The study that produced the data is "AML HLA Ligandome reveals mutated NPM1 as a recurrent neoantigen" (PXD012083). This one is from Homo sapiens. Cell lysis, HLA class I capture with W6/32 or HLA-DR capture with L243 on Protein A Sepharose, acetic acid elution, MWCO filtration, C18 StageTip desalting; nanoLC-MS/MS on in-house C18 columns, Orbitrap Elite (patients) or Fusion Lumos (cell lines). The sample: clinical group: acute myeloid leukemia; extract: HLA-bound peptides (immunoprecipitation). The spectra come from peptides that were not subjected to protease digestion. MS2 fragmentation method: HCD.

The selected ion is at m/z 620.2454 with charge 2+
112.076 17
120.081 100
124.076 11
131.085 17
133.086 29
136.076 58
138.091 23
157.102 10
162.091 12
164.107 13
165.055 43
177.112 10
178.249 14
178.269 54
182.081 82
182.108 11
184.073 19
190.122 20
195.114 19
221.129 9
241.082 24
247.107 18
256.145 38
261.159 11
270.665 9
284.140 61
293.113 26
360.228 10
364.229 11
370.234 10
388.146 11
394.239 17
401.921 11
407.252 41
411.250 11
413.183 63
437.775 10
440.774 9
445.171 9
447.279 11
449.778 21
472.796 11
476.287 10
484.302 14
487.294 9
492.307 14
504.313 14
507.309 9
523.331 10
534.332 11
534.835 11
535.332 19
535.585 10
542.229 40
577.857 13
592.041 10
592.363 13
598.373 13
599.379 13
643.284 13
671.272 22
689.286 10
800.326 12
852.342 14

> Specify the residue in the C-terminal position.
The residue is tyrosine (Y).

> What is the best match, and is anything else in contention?
[Gln->pyro-Glu]-QEFPWEEEY
Confidence: confident, 99%
Other candidates: none

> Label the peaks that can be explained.
120.08 = immonium F | 182.08 = y1 | 413.18 = internal PWE | 136.08 = immonium Y | 542.23 = internal PWEE | 293.11 = y2-H2O | 241.08 = b2 | 671.27 = internal PWEEE | 852.34 = y6 | 800.33 = b6 | 388.15 = b3 | 445.17 = internal WEE

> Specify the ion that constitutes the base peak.
m/z 120.081 is assigned as immonium F, that is, the immonium ion of phenylalanine.